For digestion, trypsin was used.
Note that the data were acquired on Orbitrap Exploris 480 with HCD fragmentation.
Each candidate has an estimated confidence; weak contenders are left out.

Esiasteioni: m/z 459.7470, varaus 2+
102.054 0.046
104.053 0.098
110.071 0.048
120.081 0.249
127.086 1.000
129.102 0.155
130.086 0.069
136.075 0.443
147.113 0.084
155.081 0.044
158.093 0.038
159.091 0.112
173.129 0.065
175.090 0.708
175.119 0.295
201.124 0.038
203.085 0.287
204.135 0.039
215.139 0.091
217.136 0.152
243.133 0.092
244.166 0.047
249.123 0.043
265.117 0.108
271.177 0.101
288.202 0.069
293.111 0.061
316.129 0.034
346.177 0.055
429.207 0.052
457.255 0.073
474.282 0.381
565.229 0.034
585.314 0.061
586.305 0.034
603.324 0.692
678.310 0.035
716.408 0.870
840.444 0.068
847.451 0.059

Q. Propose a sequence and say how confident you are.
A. AMIEWLR
Match confidence: almost certain

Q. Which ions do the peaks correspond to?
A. [(102.054, "E immonium"), (104.053, "M immonium"), (158.093, "y_1-NH3"), (159.091, "W immonium"), (175.090, "a_2"), (175.119, "y_1"), (203.085, "b_2"), (215.139, "IE-CO internal"), (243.133, "IE internal"), (271.177, "y_2-NH3"), (288.202, "y_2"), (316.129, "EW internal"), (457.255, "y_3-NH3"), (474.282, "y_3"), (585.314, "y_4-H2O"), (603.324, "y_4"), (716.408, "y_5"), (847.451, "y_6")]